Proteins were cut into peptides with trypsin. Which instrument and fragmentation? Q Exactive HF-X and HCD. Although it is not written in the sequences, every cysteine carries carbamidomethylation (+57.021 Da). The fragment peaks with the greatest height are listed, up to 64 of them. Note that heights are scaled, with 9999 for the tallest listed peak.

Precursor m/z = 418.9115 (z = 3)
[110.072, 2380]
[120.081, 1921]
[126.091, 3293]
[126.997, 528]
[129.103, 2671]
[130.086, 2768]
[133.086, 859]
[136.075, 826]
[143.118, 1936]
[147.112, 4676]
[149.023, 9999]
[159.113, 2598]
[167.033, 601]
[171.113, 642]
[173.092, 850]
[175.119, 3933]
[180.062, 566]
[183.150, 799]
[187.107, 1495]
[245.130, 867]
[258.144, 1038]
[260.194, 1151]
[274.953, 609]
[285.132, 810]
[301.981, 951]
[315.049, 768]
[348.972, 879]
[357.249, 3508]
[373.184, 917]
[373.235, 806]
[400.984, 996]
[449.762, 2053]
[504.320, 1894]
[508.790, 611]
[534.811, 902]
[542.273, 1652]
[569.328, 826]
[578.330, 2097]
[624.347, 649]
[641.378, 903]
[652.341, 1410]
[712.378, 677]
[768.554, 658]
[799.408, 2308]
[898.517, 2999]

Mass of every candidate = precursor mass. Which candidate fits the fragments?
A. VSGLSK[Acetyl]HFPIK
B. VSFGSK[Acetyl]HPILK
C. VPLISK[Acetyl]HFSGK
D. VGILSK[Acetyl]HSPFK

A

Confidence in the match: 0.99
Fragment matches: 147.112 is y1+, 260.194 is y2+, 357.249 is y3+, 504.320 is y4+, 641.378 is y5+, 898.517 is y7+, 449.762 is y7++, 534.811 is y9++, 578.330 is y10++, 187.107 is b2+, 129.103 is y1-H2O+, 130.086 is y1-NH3+, 624.347 is y5-NH3+, 569.328 is y10-H2O++, 159.113 is a2+, 171.113 is GL internal, 245.130 is FP internal, 258.144 is SK[Acetyl] internal, 285.132 is HF internal, 542.273 is SK[Acetyl]HF internal, 110.072 is H immonium, 120.081 is F immonium, 126.091 is K(ac)-NH3 immonium, 143.118 is K(ac) immonium